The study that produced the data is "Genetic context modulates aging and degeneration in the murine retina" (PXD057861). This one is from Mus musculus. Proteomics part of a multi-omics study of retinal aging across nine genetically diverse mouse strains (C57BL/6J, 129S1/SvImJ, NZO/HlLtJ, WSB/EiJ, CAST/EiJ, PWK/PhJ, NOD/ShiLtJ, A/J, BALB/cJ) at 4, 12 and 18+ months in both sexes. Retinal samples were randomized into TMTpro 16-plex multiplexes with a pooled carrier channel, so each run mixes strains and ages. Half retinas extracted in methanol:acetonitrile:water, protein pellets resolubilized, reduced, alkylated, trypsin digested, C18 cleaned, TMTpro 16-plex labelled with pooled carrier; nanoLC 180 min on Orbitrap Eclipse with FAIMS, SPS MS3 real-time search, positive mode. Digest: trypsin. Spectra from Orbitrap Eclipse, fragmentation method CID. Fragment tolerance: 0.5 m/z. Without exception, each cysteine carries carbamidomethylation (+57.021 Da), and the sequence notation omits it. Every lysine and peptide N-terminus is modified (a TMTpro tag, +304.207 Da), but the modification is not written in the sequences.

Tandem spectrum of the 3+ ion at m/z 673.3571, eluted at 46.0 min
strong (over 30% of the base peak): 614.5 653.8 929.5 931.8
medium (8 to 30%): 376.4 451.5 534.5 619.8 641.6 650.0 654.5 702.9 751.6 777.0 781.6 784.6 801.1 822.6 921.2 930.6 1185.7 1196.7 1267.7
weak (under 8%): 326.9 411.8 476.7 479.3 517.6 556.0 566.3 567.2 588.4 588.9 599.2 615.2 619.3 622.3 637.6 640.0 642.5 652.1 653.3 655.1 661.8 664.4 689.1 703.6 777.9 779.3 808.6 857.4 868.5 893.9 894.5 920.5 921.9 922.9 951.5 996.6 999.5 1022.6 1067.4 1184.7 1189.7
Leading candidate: FNSQSQAEAHYK
Est. probability: 99%
Formula: C77[13C]14H138N20[15N]4O27 | Theoretical neutral mass: 2017.0514 Da | Error: -1.0 ppm | Intensity explained: 26% | Cleavages seen: 8 of 11 | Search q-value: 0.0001 | Observed mass: 2017.049 Da | Order taken from the database: F1-Q4
Labelled peaks:
- 451.5: y1
- 614.5: y2
- 751.6: y3
- 376.4: y3(2+)
- 822.6: y4
- 1022.6: y6
- 781.6: b4
- 868.5: b5
- 996.6: b6
- 534.5: b7(2+)
- 1196.7: b8
- 1267.7: b9
- 702.9: b10(2+)